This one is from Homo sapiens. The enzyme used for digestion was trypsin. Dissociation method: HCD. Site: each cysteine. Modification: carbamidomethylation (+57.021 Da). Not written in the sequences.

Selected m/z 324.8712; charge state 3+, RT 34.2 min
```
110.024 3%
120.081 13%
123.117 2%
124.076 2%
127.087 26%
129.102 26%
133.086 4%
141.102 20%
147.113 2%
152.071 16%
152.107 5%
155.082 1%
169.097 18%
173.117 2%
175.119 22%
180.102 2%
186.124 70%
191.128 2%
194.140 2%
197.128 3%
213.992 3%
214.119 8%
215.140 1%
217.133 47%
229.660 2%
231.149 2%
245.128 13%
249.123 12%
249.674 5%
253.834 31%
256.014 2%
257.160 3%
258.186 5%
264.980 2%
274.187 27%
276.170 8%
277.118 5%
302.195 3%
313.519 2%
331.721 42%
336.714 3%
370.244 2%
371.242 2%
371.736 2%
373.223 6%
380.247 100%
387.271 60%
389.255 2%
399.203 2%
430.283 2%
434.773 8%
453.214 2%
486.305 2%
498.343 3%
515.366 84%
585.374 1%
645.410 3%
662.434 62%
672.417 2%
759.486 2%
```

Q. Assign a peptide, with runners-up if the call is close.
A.
1. NVPFKIVR (prob. 0.99)

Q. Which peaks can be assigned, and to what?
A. immonium F 120.081, y1 175.119, a2 186.124, y3^2 194.140, int VP 197.128, b2 214.119, int PF-CO 217.133, int PF 245.128, y4-NH3^2 249.674, y6^3 253.834, y2-NH3 257.160, y4^2 258.186, y2 274.187, int FK 276.170, y5^2 331.721, y3-NH3 370.244, y6-NH3^2 371.736, int PFK 373.223, y6^2 380.247, y3 387.271, int FKI 389.255, int PFKI 486.305, y4-NH3 498.343, y4 515.366, int PFKIV 585.374, y5-NH3 645.410, y5 662.434, y6 759.486